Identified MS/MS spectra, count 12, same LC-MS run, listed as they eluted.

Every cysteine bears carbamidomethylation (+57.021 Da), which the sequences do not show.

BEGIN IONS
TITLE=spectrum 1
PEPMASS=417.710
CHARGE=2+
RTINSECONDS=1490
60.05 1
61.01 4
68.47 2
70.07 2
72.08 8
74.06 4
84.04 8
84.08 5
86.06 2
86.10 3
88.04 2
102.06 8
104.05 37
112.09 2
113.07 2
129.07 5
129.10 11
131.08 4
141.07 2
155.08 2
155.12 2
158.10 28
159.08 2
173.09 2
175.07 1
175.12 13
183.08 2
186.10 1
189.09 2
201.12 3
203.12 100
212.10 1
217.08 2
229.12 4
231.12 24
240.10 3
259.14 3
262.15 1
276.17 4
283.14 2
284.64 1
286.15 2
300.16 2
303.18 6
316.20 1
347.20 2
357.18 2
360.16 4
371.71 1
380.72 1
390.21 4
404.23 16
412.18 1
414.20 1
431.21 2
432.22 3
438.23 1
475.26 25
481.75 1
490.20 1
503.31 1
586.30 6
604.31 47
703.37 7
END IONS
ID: MVEAGATR (confidence 0.99)
Backbone bonds with an ion: 7 of 7
Neutral mass: 833.405 Da
Stretches of unproven order: none
Matched peaks: a2 (203.12), y6 (604.31), imm. M (104.05), y5 (475.26), b2 (231.12), y4 (404.23), y1 (175.12), imm. E (102.06), imm. E-H2O (84.04), imm. V (72.08), y7 (703.37), y6-H2O (586.30), int AG (129.07), b3 (360.16), y2 (276.17), imm. T (74.06), int VE (229.12), y2-NH3 (259.14), int VE-CO (201.12), imm. R-NH3 (112.09), y3 (347.20), int VEA (300.16), int AT-H2O (155.08), int AT (173.09)

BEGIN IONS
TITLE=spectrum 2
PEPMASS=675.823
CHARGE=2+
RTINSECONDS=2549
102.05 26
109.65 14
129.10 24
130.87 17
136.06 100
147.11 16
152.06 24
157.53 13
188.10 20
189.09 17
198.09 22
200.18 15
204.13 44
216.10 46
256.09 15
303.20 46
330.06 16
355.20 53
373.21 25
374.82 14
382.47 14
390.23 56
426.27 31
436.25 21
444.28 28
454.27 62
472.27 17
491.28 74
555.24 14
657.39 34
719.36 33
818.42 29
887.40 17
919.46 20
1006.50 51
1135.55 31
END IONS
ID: NTESTVEETNVK (confidence 0.99)
Backbone bonds with an ion: 6 of 11
From protein: Protein GrpE (grpE, A0A6N3E1B2)
Neutral mass: 1349.631 Da
Stretches of unproven order: N1-T2, E7-V11
Matched peaks: y9 (1006.50), b2 (216.10), y6 (719.36), y10 (1135.55), y7 (818.42), imm. E (102.05), y1-H2O (129.10), b2-H2O (198.09), a2 (188.10), y8 (919.46), y1 (147.11)

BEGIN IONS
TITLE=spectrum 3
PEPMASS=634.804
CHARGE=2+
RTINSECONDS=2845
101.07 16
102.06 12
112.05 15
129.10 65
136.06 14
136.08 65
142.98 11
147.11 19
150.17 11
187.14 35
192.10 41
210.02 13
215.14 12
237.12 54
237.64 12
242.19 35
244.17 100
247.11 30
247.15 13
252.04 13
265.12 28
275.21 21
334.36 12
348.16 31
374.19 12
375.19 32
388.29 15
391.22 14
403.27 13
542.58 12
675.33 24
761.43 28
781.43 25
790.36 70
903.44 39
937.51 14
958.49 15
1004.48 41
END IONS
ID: YTTIDTQSDPK (confidence 0.99)
Backbone bonds with an ion: 6 of 10
From protein: Peptidase T (pepT, P65805)
Neutral mass: 1267.593 Da
Stretches of unproven order: Y1-T2, T6-D9
Matched peaks: y2 (244.17), y7 (790.36), y1-H2O (129.10), imm. Y (136.08), a2 (237.12), y9 (1004.48), y8 (903.44), int TI-CO (187.14), b3-H2O (348.16), b2-H2O (247.11), b2 (265.12), y6 (675.33), y1 (147.11), imm. Q (101.07), int TI (215.14)

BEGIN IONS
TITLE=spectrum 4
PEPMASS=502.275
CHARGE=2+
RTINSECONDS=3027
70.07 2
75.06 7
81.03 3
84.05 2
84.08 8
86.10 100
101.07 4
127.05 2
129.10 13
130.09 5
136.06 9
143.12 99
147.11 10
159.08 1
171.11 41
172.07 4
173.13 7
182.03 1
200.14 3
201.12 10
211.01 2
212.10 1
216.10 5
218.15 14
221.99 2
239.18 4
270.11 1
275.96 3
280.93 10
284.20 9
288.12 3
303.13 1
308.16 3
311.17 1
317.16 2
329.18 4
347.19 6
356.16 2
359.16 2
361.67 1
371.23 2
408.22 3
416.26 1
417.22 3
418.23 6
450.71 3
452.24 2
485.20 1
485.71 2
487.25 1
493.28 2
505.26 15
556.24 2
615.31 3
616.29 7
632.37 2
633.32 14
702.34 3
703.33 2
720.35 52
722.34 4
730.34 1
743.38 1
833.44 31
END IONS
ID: GILSQSAEAK (confidence 0.99)
Backbone bonds with an ion: 8 of 9
Neutral mass: 1002.535 Da
Stretches of unproven order: G1-I2
Matched peaks: imm. L/I (86.10), a2 (143.12), y7 (720.35), b2 (171.11), y8 (833.44), y5 (505.26), y6 (633.32), y2 (218.15), y1-H2O (129.10), y1 (147.11), y2-NH3 (201.12), b3 (284.20), imm. K-NH3 (84.08), y6-NH3 (616.29), y4 (418.23), y3 (347.19), int SQ (216.10), y1-NH3 (130.09), y3-H2O (329.18), imm. Q (101.07), y8-H2O^2 (408.22), y8^2 (417.22), y6-H2O^2 (308.16), y7-H2O (702.34), y6-H2O (615.31), int SAE (288.12), y2-H2O (200.14), p-H2O^2 (493.28), b4 (371.23), int SAEA (359.16), y7-NH3 (703.33), y6^2 (317.16), imm. E-H2O (84.05), int SA (159.08), int SQS (303.13), int SAE-H2O (270.11)

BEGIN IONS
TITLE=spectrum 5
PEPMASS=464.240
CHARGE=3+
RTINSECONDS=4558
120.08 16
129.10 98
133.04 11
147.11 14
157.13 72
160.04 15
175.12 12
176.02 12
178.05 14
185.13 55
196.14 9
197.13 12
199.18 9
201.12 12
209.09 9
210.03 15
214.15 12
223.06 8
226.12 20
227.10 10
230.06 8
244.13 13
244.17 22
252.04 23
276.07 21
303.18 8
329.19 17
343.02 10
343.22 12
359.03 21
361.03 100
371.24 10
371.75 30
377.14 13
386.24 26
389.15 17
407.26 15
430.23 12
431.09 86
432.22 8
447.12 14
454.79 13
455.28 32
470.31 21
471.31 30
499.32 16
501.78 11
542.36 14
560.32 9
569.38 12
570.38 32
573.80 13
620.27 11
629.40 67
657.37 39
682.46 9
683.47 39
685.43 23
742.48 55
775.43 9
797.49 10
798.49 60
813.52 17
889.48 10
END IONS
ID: CDILNSGELKNK (confidence 0.85); DKFNDIPKEQR at M+1 (confidence 0.05)
Different peptides fit this precursor.
Backbone bonds with an ion: 5 of 11
From protein: Pyruvate kinase (pyk, Q99TG5)
Neutral mass: 1389.698 Da
Stretches of unproven order: C1-D2, S6-N11
Matched peaks, assuming the first: y1-H2O (129.10), b2 (276.07), b3 (389.15), y1 (147.11), y2-NH3 (244.13), a1 (133.04), y9^2 (501.78), y8 (889.48), y7 (775.43)
Apparently also in the isolation window: KDLVVVPR, 2+, precursor 463.30. Ions: y1 (175.12), y3 (371.24), y4 (470.31), y5 (569.38), y6 (682.46), y7 (797.49)

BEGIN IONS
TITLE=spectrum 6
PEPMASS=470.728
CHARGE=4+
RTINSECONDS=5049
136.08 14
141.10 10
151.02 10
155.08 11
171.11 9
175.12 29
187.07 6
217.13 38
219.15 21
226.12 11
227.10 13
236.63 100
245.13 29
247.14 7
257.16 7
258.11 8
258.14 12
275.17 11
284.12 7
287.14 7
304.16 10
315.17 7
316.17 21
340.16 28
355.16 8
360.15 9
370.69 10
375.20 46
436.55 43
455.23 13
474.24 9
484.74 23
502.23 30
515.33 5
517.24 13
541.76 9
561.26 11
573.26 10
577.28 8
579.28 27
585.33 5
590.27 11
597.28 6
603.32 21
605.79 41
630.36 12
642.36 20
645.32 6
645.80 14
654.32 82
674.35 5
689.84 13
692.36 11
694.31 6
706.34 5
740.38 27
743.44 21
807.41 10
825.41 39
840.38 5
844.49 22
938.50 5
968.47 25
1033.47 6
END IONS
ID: AGEPFAPGANPMHGRDQK (confidence 0.99)
Backbone bonds with an ion: 11 of 17
From protein: Formate acetyltransferase (pflB, Q99WZ7)
Neutral mass: 1878.883 Da
Stretches of unproven order: A1-E3, P11-M12, G14-D16, Q17-K18
Matched peaks: y12^2 (654.32), y12^3 (436.55), y11^2 (605.79), b5 (502.23), int PGAN (340.16), y6 (740.38), y8 (968.47), y8^2 (484.74), int PFA (316.17), y5 (603.32), y12-NH3^2 (645.80), y13^2 (689.84), y2-NH3 (258.14), int APG (226.12), y2 (275.17), y6^2 (370.69), b6 (573.26), a5 (474.24), y9^2 (541.76), b3 (258.11), y10^2 (577.28), b4 (355.16), int GEP (284.12), y2-H2O (257.16), y11-NH3^2 (597.28), int PMHGRD (694.31), y12-H2O^2 (645.32)

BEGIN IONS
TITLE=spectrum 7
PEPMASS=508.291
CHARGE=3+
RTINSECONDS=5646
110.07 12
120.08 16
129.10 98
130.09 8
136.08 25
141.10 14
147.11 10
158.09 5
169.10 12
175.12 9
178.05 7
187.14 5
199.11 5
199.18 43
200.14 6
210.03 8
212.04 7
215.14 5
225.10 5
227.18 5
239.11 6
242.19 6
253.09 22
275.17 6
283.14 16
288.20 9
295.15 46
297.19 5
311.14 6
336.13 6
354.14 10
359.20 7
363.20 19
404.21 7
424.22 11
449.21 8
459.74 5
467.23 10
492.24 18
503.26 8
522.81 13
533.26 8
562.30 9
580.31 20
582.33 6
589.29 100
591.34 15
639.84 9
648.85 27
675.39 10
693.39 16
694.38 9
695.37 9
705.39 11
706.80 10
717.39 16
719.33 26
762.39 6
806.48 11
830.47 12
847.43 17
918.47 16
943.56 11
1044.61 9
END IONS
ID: LIDHTLLKPESTR (confidence 0.99)
Backbone bonds with an ion: 11 of 12
From protein: Deoxyribose-phosphate aldolase 2 (deoC2, P61084)
Neutral mass: 1521.851 Da
Stretches of unproven order: S11-T12
Matched peaks: y5 (589.29), y5^2 (295.15), a2 (199.18), y11^2 (648.85), int DH (253.09), b5 (580.31), y3 (363.20), y4 (492.24), b6 (693.39), y6 (717.39), y10^2 (591.34), y9^2 (522.81), y7 (830.47), imm. H (110.07), y8 (943.56), b7 (806.48), y12^2 (705.39), int DHT (354.14), b6-H2O (675.39), int IDHT (467.23), y1 (175.12), y11-H2O^2 (639.84), b5-H2O (562.30), y9 (1044.61), y6^2 (359.20), int DHT-H2O (336.13), int LK (242.19), y10-H2O^2 (582.33), int HT (239.11), int TL-CO (187.14), y1-NH3 (158.09), int TL (215.14), b2 (227.18), int DH-CO (225.10)

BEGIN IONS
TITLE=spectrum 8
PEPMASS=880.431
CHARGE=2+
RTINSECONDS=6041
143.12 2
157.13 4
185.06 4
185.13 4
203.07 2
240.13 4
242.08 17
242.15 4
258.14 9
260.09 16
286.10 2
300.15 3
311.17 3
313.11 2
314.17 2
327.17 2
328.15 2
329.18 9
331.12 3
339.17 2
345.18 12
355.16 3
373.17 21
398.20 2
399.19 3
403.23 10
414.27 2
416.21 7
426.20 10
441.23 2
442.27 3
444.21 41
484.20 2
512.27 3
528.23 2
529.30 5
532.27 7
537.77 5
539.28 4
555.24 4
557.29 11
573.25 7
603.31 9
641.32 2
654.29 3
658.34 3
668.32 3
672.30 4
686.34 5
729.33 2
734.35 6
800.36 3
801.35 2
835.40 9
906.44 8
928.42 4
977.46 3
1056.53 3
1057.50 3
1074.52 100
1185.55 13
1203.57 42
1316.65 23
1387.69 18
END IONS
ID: DSGLAIEPAATMAEGAQK (confidence 0.99)
Backbone bonds with an ion: 13 of 17
From protein: Succinate--CoA ligase [ADP-forming] subunit beta (sucC, P66871)
Neutral mass: 1758.847 Da
Stretches of unproven order: D1-S2, G15-K18
Matched peaks: y11 (1074.52), y12 (1203.57), b5 (444.21), y13 (1316.65), b4 (373.17), y14 (1387.69), b3-H2O (242.08), b3 (260.09), y12-H2O (1185.55), a4 (345.18), b6 (557.29), y4 (403.23), b5-H2O (426.20), y6 (603.31), y2-NH3 (258.14), y8 (835.40), y3-NH3 (329.18), y9 (906.44), a5 (416.21), y5 (532.27), y7 (734.35), a6 (529.30), b7 (686.34), y11^2 (537.77), int LA-CO (157.13), int LA (185.13), b2-H2O (185.06), b6-H2O (539.28), int GLA (242.15), int PAA (240.13), b4-H2O (355.16), a7 (658.34), y10 (977.46), b7-H2O (668.32), y11-NH3 (1057.50), b2 (203.07), int AIE (314.17)

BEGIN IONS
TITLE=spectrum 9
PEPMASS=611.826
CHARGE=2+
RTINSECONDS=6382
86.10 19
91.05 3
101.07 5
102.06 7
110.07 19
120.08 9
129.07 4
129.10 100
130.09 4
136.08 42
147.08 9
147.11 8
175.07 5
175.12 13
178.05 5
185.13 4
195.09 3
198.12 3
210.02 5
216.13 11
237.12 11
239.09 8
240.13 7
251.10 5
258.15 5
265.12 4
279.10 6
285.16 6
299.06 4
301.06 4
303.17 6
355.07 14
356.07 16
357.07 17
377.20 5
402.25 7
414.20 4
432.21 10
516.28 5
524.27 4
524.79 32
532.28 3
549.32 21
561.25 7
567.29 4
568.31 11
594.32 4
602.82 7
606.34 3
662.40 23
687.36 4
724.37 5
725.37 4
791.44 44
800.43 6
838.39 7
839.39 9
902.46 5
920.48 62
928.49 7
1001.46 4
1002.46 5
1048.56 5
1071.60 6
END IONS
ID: SSKEELFNLR (confidence 0.99)
Backbone bonds with an ion: 8 of 9
From protein: Large ribosomal subunit protein uL29 (rpmC, P66172)
Neutral mass: 1221.637 Da
Stretches of unproven order: N8-L9
Matched peaks: y7 (920.48), y6 (791.44), y8^2 (524.79), y5 (662.40), y4 (549.32), imm. L/I (86.10), y1 (175.12), int SK (216.13), y9^2 (568.31), b4 (432.21), a2 (147.08), imm. F (120.08), int KE-H2O (240.13), p-H2O^2 (602.82), b5 (561.25), imm. E (102.06), y3 (402.25), b3 (303.17), b3-H2O (285.16), y8-NH3^2 (516.28), b2 (175.07), int KE (258.15), b4-H2O (414.20), int SK-H2O (198.12), y4-NH3 (532.28)
Apparently also in the isolation window: TYSSYEVYDAQFTEK, 3+, precursor 610.94. Ions: y1 (147.11), b2 (265.12), y3 (377.20), y4 (524.27), y7 (838.39), y8 (1001.46)

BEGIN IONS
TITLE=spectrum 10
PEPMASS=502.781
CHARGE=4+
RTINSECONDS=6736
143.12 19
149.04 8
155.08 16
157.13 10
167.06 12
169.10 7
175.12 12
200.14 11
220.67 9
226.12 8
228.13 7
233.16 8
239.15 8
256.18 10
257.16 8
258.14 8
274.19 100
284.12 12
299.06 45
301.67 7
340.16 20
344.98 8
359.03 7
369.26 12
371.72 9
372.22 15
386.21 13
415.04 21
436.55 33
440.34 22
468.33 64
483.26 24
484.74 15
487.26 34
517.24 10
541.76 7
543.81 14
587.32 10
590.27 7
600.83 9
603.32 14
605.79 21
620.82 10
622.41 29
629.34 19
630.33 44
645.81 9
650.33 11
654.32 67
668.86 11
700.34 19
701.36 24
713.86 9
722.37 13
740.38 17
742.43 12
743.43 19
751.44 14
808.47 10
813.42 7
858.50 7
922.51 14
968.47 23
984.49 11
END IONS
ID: VRLVPGEGNITVNNRDVR (confidence 0.99)
Backbone bonds with an ion: 11 of 17
From protein: Small ribosomal subunit protein uS9 (rpsI, P66645)
Neutral mass: 2007.095 Da
Stretches of unproven order: V1-R2, T11-D16
Matched peaks: y2 (274.19), b4 (468.33), y8^2 (487.26), b6 (622.41), a4 (440.34), y11^2 (629.34), b9 (922.51), b7 (751.44), y9^2 (543.81), y13^2 (722.37), int PGE (284.12), b3 (369.26), y1 (175.12), b2 (256.18), b8 (808.47), y11-NH3^2 (620.82), y10^2 (600.83), y13-NH3^2 (713.86), b2-NH3 (239.15), y2-NH3 (257.16)
Apparently also in the isolation window: KAGEPFAPGANPMHGRDQK, 4+, precursor 502.75. Ions: b2 (200.14), b4 (386.21), b5 (483.26), y5 (603.32), b6 (630.33), y6 (740.38), y8 (968.47)

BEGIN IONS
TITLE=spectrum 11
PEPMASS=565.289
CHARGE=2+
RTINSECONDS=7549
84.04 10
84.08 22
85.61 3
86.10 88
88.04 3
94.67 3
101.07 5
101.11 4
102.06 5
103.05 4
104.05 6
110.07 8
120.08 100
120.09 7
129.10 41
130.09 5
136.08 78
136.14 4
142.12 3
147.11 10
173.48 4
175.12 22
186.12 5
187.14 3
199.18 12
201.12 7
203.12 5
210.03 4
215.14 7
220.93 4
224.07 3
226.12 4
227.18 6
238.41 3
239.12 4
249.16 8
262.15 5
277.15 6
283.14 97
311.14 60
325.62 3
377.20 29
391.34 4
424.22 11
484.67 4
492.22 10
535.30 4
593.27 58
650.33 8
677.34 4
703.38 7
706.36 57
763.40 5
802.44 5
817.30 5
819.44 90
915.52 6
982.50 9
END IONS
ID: FYLITDAMR (confidence 0.99)
Backbone bonds with an ion: 7 of 8
Neutral mass: 1128.563 Da
Stretches of unproven order: A7-M8
Matched peaks: imm. F (120.08), a2 (283.14), y7 (819.44), imm. L/I (86.10), imm. Y (136.08), b2 (311.14), y5 (593.27), y6 (706.36), y3 (377.20), y1 (175.12), int LI-CO (199.18), b3 (424.22), y4 (492.22), y8 (982.50), int YL-CO (249.16), int IT (215.14), int LI (227.18), int YL (277.15), imm. M (104.05), int IT-CO (187.14), imm. D (88.04)

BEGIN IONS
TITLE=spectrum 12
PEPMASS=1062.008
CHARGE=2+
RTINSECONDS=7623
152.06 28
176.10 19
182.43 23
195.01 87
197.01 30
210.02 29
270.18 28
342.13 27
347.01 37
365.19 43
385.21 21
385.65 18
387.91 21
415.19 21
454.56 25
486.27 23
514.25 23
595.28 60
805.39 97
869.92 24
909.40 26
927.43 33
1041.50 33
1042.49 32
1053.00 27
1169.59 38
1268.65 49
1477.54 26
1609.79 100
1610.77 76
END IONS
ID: GLVDEPEDVKEAFVTESMK (confidence 0.90)
Backbone bonds with an ion: 8 of 18
Neutral mass: 2122.001 Da
Stretches of unproven order: G1-V3, P6-D8, E11-V14, T15-E16, S17-K19
Matched peaks: y14 (1609.79), y14^2 (805.39), y5 (595.28), y11 (1268.65), y3 (365.19), y10 (1169.59), y9 (1041.50), y16^2 (927.43), b3 (270.18), int DEP (342.13), p-H2O^2 (1053.00), y15^2 (869.92), b5 (514.25), b4 (385.21)

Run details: Sample: Staphylococcus aureus. The study examines how the atypical small RNA RsaC of Staphylococcus aureus controls the oxidative stress response, manganese import and nutritional immunity. Label-free proteomics compared cytoplasmic proteins of tested strains grown for 6 h in BHI or in manganese-depleted (chelex-treated) BHI with or without added MnCl2. Recorded for this sample: material: cytoplasmic proteins; method: label-free nanoLC-MS/MS. The peptides result from digestion with trypsin.